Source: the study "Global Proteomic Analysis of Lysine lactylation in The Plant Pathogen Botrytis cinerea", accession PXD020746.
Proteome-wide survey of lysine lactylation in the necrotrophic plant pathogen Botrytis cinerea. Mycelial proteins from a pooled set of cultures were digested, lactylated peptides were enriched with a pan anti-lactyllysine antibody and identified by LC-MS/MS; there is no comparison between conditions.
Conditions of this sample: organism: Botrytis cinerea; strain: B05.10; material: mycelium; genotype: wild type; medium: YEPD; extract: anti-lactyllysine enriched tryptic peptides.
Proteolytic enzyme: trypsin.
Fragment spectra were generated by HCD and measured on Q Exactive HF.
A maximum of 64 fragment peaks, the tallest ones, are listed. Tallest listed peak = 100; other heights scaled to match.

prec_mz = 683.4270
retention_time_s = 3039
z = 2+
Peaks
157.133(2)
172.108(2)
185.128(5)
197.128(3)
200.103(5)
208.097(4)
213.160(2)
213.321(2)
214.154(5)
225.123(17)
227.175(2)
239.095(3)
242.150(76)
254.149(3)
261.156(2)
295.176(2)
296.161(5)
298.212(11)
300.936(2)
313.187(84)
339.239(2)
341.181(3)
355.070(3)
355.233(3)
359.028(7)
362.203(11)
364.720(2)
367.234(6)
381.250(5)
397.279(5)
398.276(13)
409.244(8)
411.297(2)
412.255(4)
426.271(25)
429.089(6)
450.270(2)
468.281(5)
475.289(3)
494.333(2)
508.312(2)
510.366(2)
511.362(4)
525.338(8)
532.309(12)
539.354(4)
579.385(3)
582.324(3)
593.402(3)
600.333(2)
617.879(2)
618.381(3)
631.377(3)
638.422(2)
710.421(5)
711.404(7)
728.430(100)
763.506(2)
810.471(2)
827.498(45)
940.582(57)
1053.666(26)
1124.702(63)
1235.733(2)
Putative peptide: LQAIIVPVGITNK (prob. 99%)
Modifications: none | Formula: C63H112N16O17 | Bond coverage: 10 of 12 | Precursor neutral mass: 1364.839 Da | Order not fixed by the main ion series: L1-Q2, N12-K13
Interpreted peaks: {"y2": 261.156, "y3": 362.203, "y4": 475.289, "y5": 532.309, "y6": 631.377, "y7": 728.430, "y7++": 364.720, "y8": 827.498, "y9": 940.582, "y10": 1053.666, "y11": 1124.702, "b2": 242.150, "b3": 313.187, "b4": 426.271, "b5": 539.354, "b6": 638.422, "y7-H2O": 710.421, "y7-NH3": 711.404, "y8-NH3": 810.471, "y12-NH3": 1235.733, "y12-H2O++": 617.879, "b2-NH3": 225.123, "b3-H2O": 295.176, "b3-NH3": 296.161, "b4-NH3": 409.244, "a2": 214.154, "a4": 398.276, "a5": 511.362, "int AI-CO": 157.133, "int QA-CO": 172.108, "int AI": 185.128, "int VP": 197.128, "int QA": 200.103, "int IV": 213.160, "int II": 227.175, "int PVG": 254.149, "int AII": 298.212, "int PVGI": 367.234, "int AIIV": 397.279, "int PVGIT": 468.281, "int PVGITN": 582.324, "y12-H2O++ iso1": 618.381}